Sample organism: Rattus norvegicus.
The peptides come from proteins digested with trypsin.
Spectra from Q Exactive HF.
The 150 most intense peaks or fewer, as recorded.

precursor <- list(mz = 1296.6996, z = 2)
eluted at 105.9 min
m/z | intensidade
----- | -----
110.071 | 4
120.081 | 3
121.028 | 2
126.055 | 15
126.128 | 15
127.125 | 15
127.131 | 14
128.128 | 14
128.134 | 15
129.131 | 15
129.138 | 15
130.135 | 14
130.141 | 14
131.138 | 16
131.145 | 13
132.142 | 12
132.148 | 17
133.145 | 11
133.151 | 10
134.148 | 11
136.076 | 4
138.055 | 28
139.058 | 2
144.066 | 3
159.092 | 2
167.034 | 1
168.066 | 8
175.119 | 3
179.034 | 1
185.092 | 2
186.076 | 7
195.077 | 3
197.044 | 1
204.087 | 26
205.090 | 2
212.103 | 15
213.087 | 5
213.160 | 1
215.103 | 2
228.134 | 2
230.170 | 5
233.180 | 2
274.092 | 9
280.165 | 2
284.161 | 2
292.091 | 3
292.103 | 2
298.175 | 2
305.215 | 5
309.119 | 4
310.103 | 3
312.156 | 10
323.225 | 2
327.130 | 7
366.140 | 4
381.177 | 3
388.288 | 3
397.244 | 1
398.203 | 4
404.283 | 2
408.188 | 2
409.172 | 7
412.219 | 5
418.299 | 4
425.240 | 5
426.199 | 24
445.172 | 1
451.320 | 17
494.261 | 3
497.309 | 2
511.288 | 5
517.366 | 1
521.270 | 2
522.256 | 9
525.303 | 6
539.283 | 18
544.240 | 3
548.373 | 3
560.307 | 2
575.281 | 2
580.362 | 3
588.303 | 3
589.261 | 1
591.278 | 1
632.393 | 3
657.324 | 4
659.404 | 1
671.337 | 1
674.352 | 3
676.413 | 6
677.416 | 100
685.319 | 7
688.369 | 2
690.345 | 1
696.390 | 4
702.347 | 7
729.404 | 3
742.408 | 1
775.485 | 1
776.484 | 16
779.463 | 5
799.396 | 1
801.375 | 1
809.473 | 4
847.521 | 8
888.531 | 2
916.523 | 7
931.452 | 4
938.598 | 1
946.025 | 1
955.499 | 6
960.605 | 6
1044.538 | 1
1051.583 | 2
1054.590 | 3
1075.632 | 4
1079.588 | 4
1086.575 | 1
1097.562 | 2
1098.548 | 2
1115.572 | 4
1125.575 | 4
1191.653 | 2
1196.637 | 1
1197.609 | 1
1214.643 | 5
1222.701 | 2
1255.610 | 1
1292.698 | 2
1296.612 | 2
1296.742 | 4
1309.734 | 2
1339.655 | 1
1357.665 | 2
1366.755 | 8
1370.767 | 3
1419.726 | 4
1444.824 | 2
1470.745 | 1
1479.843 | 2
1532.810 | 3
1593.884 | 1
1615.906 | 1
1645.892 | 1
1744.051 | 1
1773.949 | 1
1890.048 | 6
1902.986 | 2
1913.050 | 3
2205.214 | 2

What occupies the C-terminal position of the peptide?
Residue: lysine (K).

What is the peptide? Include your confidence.
NPDVLYPSLNIGSFDLAVPEK[TMTpro] (0.99)

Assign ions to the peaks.
120.081 imm. F, 126.128 tag reporter, 127.125 tag reporter, 127.131 tag reporter, 128.128 tag reporter, 128.134 tag reporter, 129.131 tag reporter, 129.138 tag reporter, 130.135 tag reporter, 130.141 tag reporter, 131.138 tag reporter, 131.145 tag reporter, 132.142 tag reporter, 132.148 tag reporter, 133.145 tag reporter, 133.151 tag reporter, 134.148 tag reporter, 136.076 imm. Y, 185.092 int(PS), 195.077 b_2-NH3, 212.103 b_2, 213.087 int(PD), 213.160 int(VL), 215.103 int(DV), 228.134 int(LN), 280.165 int(PSL-H2O), 298.175 int(PSL), 305.215 cleaved tag, 309.119 b_3-H2O, 310.103 b_3-NH3, 312.156 int(PDV), 327.130 b_3, 398.203 a_4, 408.188 b_4-H2O, 409.172 b_4-NH3, 412.219 int(PSLN), 425.240 int(PDVL), 426.199 b_4, 451.320 y_1, 511.288 a_5, 521.270 b_5-H2O, 522.256 b_5-NH3, 525.303 int(PSLNI), 539.283 b_5, 580.362 y_2, 588.303 int(PDVLY), 659.404 y_3-H2O, 674.352 a_6, 677.416 y_3, 685.319 b_6-NH3, 702.347 b_6, 776.484 y_4, 799.396 b_7, 847.521 y_5, 946.025 y_15²⁺, 960.605 y_6, 1075.632 y_7, 1222.701 y_8, 1292.698 y_9-NH3, 1309.734 y_9, 1366.755 y_10, 1479.843 y_11, 1593.884 y_12

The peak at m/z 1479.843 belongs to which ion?
At m/z 1479.843: y_11, corresponding to the last 11 residues (IGSFDLAVPEK), charge 1+.